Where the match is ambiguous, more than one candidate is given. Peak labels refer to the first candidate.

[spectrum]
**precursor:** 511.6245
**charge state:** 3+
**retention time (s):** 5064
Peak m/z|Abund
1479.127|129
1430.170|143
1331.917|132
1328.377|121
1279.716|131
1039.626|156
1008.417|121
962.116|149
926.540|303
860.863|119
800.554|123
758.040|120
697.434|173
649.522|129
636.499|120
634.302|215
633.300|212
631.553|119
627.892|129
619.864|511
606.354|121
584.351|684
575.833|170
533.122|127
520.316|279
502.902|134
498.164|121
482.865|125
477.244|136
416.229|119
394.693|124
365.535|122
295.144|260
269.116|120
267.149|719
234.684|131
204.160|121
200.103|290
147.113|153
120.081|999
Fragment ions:
immonium F	120.081
y1	147.113
internal AQ	200.103
a2	267.149
b2	295.144
y9^2	520.316
y10-NH3^2	575.833
y5	584.351
y11^2	619.864
y6	697.434
y8	926.540
y9	1039.626
Peptide: FFAQLTQIPRPSK
Reliability: 99%
Molecular formula: C72H113N19O18 | Share of listed intensity explained: 56% | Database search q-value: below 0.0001 | Source protein: Peptidase M20 dimerisation domain-containing protein (CHLRE_13g607000v5, A0A2K3D1J2) | Position in protein: 24-36 | Species: Chlamydomonas reinhardtii | Measured neutral mass: 1531.852 Da | Order not shown by the fragments: A3-Q4, T6-Q7, P9-S12

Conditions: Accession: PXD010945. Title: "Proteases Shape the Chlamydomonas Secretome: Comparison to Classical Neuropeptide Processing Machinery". Sample organism: Chlamydomonas reinhardtii. The digesting enzyme was trypsin. Source instrument: Orbitrap Fusion.